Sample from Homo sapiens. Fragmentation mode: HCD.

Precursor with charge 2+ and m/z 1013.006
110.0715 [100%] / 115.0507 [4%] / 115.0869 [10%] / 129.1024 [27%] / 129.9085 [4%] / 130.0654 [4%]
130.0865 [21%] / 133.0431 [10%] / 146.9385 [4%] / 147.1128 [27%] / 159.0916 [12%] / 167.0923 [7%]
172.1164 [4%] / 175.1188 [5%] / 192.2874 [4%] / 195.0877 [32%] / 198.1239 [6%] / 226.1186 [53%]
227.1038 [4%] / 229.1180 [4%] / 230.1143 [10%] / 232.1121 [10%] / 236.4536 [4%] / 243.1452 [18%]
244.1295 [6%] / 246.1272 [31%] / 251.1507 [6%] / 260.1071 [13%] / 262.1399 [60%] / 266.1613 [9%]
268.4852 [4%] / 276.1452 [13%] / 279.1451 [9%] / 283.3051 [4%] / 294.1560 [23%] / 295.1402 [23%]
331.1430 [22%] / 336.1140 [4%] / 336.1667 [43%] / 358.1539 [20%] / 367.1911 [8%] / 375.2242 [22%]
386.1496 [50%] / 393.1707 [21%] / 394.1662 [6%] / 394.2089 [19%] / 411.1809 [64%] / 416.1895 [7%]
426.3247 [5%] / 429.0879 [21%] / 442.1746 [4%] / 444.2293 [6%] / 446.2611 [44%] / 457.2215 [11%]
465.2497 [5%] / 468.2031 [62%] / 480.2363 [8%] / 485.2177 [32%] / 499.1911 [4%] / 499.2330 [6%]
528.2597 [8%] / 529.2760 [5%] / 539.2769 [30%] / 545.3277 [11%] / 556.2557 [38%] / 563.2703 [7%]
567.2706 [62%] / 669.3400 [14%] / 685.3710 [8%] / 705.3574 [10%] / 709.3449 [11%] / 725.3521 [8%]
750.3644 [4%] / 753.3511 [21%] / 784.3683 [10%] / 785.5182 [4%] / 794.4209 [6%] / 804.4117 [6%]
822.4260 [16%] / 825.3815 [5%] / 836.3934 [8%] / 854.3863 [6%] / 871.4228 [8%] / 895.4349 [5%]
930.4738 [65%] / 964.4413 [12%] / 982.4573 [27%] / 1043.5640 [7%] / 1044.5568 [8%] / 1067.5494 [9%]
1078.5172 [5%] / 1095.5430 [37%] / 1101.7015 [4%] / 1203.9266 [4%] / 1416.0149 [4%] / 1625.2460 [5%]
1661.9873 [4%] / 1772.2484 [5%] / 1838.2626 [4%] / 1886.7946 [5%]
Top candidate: C(+57.02)IHGVWTQLPQC(+57.02)VAIDK (prob. 99%)
Mods: carbamidomethylation on C1 and carbamidomethylation on C12
Theoretical neutral mass: 2023.9972 Da
Bonds covered: 12 of 16
From protein: Complement factor H (CFH, P08603)
Protein positions: 733-749
Precursor neutral mass: 2023.997 Da
Residues whose order the peaks leave open: C1-H3, T7-Q8, P10-Q11
Peak labels: 110.07 immonium H, 129.10 y1-H2O, 130.09 y1-NH3, 133.04 a1, 147.11 y1, 159.09 immonium W, 167.09 int. HG-CO, 195.09 int. HG, 198.12 int. PQ-CO, 226.12 int. PQ, 229.12 int. ID, 230.11 int. TQ, 232.11 int. C(+57.02)V-CO, 244.13 y2-H2O, 246.13 a2, 251.15 int. IH, 260.11 int. C(+57.02)V, 262.14 y2, 294.16 int. HGV, 331.14 int. C(+57.02)VA, 375.22 y3, 386.15 int. PQC(+57.02), 393.17 b3-H2O, 411.18 b3, 416.19 int. WTQ, 444.23 int. C(+57.02)VAI, 446.26 y4, 457.22 y8-NH3(2+), 468.20 b4, 480.24 int. HGVW, 485.22 int. PQC(+57.02)V, 499.23 int. LPQC(+57.02), 529.28 int. WTQL, 539.28 a5, 545.33 y5, 556.26 int. PQC(+57.02)VA, 567.27 b5, 669.34 int. PQC(+57.02)VAI, 705.36 y6, 725.35 a6, 753.35 b6, 836.39 b7-H2O, 930.47 y8, 964.44 b8-H2O, 982.46 b8, 1043.56 y9, 1067.55 a9, 1078.52 b9-NH3, 1095.54 b9